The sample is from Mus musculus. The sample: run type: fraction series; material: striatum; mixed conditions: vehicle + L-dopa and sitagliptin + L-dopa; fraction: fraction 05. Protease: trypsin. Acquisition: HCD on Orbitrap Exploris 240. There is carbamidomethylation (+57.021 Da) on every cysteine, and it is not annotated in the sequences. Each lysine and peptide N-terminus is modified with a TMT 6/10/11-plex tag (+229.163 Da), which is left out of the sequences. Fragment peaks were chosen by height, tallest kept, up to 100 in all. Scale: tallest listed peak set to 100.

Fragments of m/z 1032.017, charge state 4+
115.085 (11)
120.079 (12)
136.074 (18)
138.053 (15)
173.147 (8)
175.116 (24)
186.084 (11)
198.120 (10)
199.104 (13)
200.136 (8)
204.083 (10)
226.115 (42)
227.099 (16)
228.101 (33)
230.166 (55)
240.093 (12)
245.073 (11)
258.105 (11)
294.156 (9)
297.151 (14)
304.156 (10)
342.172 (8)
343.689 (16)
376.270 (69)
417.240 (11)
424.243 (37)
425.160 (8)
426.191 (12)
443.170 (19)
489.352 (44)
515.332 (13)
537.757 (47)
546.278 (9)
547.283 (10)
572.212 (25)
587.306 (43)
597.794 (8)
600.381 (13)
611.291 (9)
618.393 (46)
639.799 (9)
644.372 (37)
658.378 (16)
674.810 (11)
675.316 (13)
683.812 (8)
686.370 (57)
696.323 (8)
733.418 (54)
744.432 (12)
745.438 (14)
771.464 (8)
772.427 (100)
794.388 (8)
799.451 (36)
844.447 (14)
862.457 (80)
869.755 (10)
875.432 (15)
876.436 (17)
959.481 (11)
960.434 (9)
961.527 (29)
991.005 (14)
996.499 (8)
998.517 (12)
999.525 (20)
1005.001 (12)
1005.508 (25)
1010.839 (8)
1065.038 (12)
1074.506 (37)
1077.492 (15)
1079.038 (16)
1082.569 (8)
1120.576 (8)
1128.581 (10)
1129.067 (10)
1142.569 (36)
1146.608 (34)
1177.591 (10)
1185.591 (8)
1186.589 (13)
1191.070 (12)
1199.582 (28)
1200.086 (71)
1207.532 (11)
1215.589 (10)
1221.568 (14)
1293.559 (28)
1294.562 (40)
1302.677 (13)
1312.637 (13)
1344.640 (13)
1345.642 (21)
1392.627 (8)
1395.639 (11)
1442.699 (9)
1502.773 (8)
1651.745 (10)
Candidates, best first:
#1 GHYVLCDFGSATNKFQNPQAEGVNAVEDEIK (prob. 0.99)
Theoretical neutral mass: 4124.0882 Da
Matched intensity: 59%
Bonds covered: 21 of 30
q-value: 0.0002
Protein's organism: Mus musculus
Measured neutral mass: 4124.039 Da
Order not fixed by the main ion series: G1-H2, S10-N13, F15-Q16, P18-Q19, A20-E21, G22-V23, N24-A25
Assigned peaks: 120.079 -> F immonium, 136.074 -> Y immonium, 186.084 -> int(NA), 198.120 -> int(PQ-CO), 226.115 -> int(PQ), 230.166 -> intact tag, 240.093 -> int(AEG-H2O), 245.073 -> int(ED), 258.105 -> int(AEG), 294.156 -> b3^2, 297.151 -> int(PQA), 342.172 -> int(GVNA), 343.689 -> b4^2, 376.270 -> y1, 424.243 -> b2, 426.191 -> int(PQAE), 489.352 -> y2, 537.757 -> b7^2, 587.306 -> b3, 600.381 -> y3-H2O, 611.291 -> b8^2, 618.393 -> y3, 639.799 -> b9^2, 658.378 -> a4, 686.370 -> b4, 733.418 -> y4, 771.464 -> a5, 799.451 -> b5, 844.447 -> y5-H2O, 862.457 -> y5, 959.481 -> b6, 961.527 -> y6, 996.499 -> b14-NH3^2, 1005.001 -> b14^2, 1005.508 -> b14^2 M+1, 1074.506 -> b7, 1128.581 -> y8-H2O, 1142.569 -> b16^2, 1146.608 -> y8, 1191.070 -> b17-NH3^2, 1199.582 -> b17^2, 1200.086 -> b17^2 M+1, 1221.568 -> b8, 1302.677 -> y10, 1502.773 -> y12, 1651.745 -> b13